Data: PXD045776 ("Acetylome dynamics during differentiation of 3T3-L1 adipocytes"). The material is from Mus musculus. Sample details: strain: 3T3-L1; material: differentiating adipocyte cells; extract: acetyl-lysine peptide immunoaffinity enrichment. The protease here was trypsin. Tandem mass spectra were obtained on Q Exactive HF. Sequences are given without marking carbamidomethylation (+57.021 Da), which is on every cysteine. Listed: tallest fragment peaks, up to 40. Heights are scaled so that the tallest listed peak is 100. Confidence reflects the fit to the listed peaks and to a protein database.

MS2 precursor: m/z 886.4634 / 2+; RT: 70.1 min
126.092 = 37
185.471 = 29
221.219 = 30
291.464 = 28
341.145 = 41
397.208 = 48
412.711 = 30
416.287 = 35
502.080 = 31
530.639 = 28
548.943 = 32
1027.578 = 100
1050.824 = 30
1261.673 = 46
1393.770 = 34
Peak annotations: y4 at 416.287, y10 at 1027.578, y12 +SF at 1261.673, b3 +NPE at 341.145, PEK(ac) internal at 397.208, K(ac)-NH3 immonium at 126.092
Sequence: NPEK(ac)SFPVNSDVGVLK
Confidence: 0.90
Modifications: acetylation on K4
Monoisotopic mass: 1770.9152 Da
Mass error: -1.7 ppm
Bonds covered: 4 of 15
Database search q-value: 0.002
Species: Mus musculus
Residues whose order the peaks leave open: N1-E3, S5-F6, P7-V12, G13-K16